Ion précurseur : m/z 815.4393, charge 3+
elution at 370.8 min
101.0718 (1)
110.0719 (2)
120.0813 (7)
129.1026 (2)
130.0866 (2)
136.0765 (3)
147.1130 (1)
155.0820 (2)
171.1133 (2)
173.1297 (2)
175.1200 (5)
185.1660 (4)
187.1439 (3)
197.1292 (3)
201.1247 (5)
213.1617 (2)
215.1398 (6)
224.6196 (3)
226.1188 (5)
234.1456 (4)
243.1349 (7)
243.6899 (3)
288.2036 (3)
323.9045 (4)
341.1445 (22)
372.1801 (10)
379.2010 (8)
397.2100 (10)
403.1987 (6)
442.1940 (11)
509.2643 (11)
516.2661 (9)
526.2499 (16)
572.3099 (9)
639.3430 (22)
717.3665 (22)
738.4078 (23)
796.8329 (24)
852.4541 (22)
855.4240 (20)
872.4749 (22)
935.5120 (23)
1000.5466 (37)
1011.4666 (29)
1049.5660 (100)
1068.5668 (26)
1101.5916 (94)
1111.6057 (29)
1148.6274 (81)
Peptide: LEEATIVTPQDVVNSALW[Dioxidation]LVSK, 35%
Measured neutral mass: 2443.296 Da
Explained peaks:
101.07: imm(Q)
129.10: y1-H2O
130.09: y1-NH3
147.11: y1
173.13: int VT-CO
185.17: int IV-CO
201.12: int VT
213.16: int IV
215.14: a2
226.12: int PQ
234.15: y2
243.13: b2
341.14: int PQD
372.18: b3
403.20: int ALW[Dioxidation]
442.19: int TPQD
526.25: b5-H2O
639.34: b6-H2O
738.41: b7-H2O
935.51: y8
1049.57: y9
1101.59: y20²⁺
1148.63: y10

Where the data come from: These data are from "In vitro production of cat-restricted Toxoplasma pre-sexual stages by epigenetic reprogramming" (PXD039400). Species listed for the study: Homo sapiens and Toxoplasma gondii RH. Conditions of this sample: strain: RH AP2XII-1 mAID / AP2XI-2 mAID; material: infected human foreskin fibroblast cells; genotype: AP2XII-1 and AP2XI-2 conditional double knockdown (auxin-inducible degron); treatment: indole-3-acetic acid (AP2 depletion); time: 48 h; medium: DMEM with 10% fetal bovine serum. Digestion of the proteins employed trypsin. Instrument of acquisition: Q Exactive HF.